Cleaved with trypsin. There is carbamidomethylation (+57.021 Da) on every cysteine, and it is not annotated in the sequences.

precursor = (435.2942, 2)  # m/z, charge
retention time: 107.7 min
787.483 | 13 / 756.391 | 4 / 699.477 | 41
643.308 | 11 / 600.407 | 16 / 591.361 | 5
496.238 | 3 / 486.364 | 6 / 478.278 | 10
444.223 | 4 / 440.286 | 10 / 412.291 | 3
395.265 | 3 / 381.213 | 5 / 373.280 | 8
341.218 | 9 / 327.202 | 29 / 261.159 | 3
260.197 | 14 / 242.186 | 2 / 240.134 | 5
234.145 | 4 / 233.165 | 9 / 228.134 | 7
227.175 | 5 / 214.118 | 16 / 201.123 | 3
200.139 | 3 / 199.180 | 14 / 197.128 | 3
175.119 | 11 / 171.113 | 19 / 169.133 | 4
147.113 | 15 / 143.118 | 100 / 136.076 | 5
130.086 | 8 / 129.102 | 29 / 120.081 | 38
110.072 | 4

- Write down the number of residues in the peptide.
  Length: 8 residues.

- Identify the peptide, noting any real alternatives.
  GIVNLILK - 85%; or GIVNILLK - 10%
These differ only by I and L, which have the same mass.

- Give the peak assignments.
  147.113 y_1, 260.197 y_2, 373.280 y_3, 486.364 y_4, 600.407 y_5, 699.477 y_6, 171.113 b_2, 129.102 y_1-H2O, 130.086 y_1-NH3, 143.118 a_2, 242.186 a_3, 199.180 LI-CO internal, 200.139 NL-CO internal, 214.118 VN internal, 227.175 LI internal, 228.134 NL internal, 327.202 IVN internal, 341.218 NLI internal, 440.286 IVNL internal